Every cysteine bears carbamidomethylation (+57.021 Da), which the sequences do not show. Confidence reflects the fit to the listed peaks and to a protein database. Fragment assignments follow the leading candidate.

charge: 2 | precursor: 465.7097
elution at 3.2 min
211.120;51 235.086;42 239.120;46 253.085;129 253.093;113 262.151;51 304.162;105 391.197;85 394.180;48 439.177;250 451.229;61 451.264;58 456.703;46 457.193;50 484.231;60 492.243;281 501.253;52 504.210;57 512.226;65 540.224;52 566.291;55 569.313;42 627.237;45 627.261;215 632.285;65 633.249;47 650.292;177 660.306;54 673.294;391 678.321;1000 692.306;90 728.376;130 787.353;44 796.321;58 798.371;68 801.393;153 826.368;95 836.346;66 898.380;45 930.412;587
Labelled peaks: y2+ (262.15); y3+ (391.20); y4+ (492.24); y5+ (678.32); b2+ (253.09); b3+ (439.18); b4+ (540.22); y5-H2O+ (660.31); b2-H2O+ (235.09); a4+ (512.23); parent-H2O++ (456.70); parent-NH3++ (457.19); parent+ (930.41); WTES internal (504.21)
Peptide: DHWTESR - 0.95
Chemical formula: C39H55N13O14 | Monoisotopic mass: 929.3991 Da | Mass error: +6.1 ppm | Intensity explained: 53% | Bonds covered: 4 of 6 | Residues whose order the peaks leave open: D1-H2, S6-R7

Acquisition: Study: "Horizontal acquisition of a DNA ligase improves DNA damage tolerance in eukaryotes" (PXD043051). The sample material stems from Adineta vaga. Sample conditions: material: whole animal soluble protein extract. Enzymatic digestion was performed using trypsin. The spectra were recorded on timsTOF Pro.